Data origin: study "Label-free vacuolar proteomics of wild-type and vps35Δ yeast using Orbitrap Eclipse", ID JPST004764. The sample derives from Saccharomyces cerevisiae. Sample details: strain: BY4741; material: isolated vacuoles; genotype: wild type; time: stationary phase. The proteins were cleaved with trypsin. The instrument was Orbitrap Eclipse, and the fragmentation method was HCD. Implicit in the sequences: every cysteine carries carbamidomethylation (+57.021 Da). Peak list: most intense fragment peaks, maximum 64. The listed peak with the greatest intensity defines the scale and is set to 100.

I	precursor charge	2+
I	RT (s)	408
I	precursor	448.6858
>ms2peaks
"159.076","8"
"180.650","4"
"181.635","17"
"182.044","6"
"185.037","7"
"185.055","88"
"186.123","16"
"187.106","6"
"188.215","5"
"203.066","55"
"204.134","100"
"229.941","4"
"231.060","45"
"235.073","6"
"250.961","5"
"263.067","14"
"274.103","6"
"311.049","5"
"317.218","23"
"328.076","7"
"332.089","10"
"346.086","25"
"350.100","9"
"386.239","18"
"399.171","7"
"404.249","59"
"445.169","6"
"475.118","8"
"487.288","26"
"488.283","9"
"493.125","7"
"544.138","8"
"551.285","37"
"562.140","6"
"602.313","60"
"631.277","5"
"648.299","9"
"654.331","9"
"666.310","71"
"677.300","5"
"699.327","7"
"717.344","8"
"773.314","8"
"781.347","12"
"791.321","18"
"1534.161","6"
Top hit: DDDM(+15.99)SLGK
Confidence in the match: secure
Calculated monoisotopic mass: 895.3593 Da; Precursor error: -2.5 ppm; Backbone bonds with an ion: 5 of 7; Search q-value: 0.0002; Source protein: V-type proton ATPase subunit c'' (VMA16, P23968); Protein's organism: Saccharomyces cerevisiae; Residues the ladder does not order: G7-K8
What each peak is:
186.123 → y2-H2O
187.106 → y2-NH3
203.066 → a2
204.134 → y2
231.060 → b2
235.073 → int. M(+15.99)S
263.067 → int. DM(+15.99)
317.218 → y3
328.076 → b3-H2O
332.089 → int. DM(+15.99)S-H2O
346.086 → b3
350.100 → int. DM(+15.99)S
386.239 → y4-H2O
404.249 → y4
487.288 → y5-CH4SO
493.125 → b4
551.285 → y5
562.140 → b5-H2O
602.313 → y6-CH4SO
648.299 → y6-H2O
666.310 → y6
717.344 → y7-CH4SO